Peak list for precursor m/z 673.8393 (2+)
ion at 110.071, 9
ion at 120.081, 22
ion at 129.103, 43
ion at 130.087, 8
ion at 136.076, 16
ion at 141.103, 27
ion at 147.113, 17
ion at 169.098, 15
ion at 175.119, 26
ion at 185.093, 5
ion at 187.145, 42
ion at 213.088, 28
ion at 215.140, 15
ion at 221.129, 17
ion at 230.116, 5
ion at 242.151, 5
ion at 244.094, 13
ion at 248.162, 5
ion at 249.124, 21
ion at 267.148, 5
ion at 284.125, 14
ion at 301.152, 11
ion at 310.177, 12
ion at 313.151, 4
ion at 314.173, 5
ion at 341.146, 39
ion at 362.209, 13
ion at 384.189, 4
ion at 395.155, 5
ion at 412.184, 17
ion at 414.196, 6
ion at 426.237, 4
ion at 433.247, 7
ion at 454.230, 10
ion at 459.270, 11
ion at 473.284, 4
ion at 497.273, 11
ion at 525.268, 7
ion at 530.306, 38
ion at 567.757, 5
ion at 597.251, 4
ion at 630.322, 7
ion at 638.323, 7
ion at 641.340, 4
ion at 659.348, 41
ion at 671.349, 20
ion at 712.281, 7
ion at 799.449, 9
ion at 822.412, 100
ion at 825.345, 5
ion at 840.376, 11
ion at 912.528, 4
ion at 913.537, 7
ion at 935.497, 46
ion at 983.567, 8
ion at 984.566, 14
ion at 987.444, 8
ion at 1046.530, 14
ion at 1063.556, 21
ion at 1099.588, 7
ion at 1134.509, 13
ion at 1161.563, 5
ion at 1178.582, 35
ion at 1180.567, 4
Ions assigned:
y7: 822.412
y8: 935.497
y6: 659.348
int. PDQ: 341.146
y5: 530.306
y10: 1178.582
int. PD: 213.088
a2: 141.103
y1: 175.119
y9: 1063.556
b4: 412.184
immonium Y: 136.076
b2: 169.098
b3: 284.125
y9-NH3: 1046.530
int. DQ: 244.094
a5: 497.273
int. PDQL: 454.230
y11(2+): 638.323
b5: 525.268
b4-NH3: 395.155
int. PD-CO: 185.093
y10-NH3: 1161.563
int. QL: 242.151
y4: 473.284
y6-H2O: 641.340
a4: 384.189
Peptide call: APDQLYEGGLQR
Assignment confidence: 0.99
Mods: none; Chemical formula: C58H91N17O20; Monoisotopic mass: 1345.6626 Da; Precursor mass error: +1.1 ppm; Neutral mass: 1345.664 Da; Residues the ladder does not order: G9-Q11

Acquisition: Sample species: Triticum aestivum. Experimental condition: material: protoplasts; genotype: transient expression of TaSGT1-GFP; treatment: bait TaSGT1-GFP; time: 16 h after transfection; extract: immunoprecipitation eluate. Cleavage enzyme: trypsin. Spectra were acquired by HCD fragmentation.